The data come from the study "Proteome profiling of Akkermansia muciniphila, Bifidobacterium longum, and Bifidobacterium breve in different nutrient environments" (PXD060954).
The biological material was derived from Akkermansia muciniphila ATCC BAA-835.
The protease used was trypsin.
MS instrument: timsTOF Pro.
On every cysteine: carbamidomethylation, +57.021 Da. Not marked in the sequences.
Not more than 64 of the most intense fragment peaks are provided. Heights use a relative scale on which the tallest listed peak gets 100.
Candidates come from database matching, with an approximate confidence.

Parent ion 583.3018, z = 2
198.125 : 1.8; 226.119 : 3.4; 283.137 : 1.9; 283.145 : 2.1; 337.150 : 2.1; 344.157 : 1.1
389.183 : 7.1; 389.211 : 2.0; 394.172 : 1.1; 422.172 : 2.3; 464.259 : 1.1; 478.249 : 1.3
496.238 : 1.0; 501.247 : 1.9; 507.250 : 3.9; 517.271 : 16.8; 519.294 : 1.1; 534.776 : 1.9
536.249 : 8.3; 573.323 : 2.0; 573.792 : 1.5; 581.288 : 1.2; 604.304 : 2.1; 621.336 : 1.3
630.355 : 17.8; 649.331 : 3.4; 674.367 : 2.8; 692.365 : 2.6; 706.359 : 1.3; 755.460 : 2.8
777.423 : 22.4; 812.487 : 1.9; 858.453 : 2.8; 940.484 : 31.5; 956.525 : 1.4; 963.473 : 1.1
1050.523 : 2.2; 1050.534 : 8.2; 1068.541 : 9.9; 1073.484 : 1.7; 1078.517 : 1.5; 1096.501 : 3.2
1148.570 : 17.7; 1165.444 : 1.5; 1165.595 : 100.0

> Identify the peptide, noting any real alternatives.
PQYFIQVDR
Posterior probability: 99%

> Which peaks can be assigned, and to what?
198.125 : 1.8 a2; 226.119 : 3.4 b2; 283.137 : 1.9 unknown; 283.145 : 2.1 unknown; 337.150 : 2.1 unknown; 344.157 : 1.1 unknown
389.183 : 7.1 b3; 389.211 : 2.0 y3; 394.172 : 1.1 unknown; 422.172 : 2.3 unknown; 464.259 : 1.1 unknown; 478.249 : 1.3 unknown
496.238 : 1.0 unknown; 501.247 : 1.9 unknown; 507.250 : 3.9 unknown; 517.271 : 16.8 y4; 519.294 : 1.1 unknown; 534.776 : 1.9 y8(2+)
536.249 : 8.3 b4; 573.323 : 2.0 unknown; 573.792 : 1.5 unknown; 581.288 : 1.2 unknown; 604.304 : 2.1 unknown; 621.336 : 1.3 a5
630.355 : 17.8 y5; 649.331 : 3.4 b5; 674.367 : 2.8 unknown; 692.365 : 2.6 unknown; 706.359 : 1.3 unknown; 755.460 : 2.8 unknown
777.423 : 22.4 y6; 812.487 : 1.9 unknown; 858.453 : 2.8 b7-H2O; 940.484 : 31.5 y7; 956.525 : 1.4 unknown; 963.473 : 1.1 unknown
1050.523 : 2.2 unknown; 1050.534 : 8.2 y8-H2O; 1068.541 : 9.9 y8; 1073.484 : 1.7 unknown; 1078.517 : 1.5 unknown; 1096.501 : 3.2 unknown
1148.570 : 17.7 unknown; 1165.444 : 1.5 unknown; 1165.595 : 100.0 p

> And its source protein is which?
Uncharacterized protein (Amuc_1656, B2UM31), residues 106 to 114.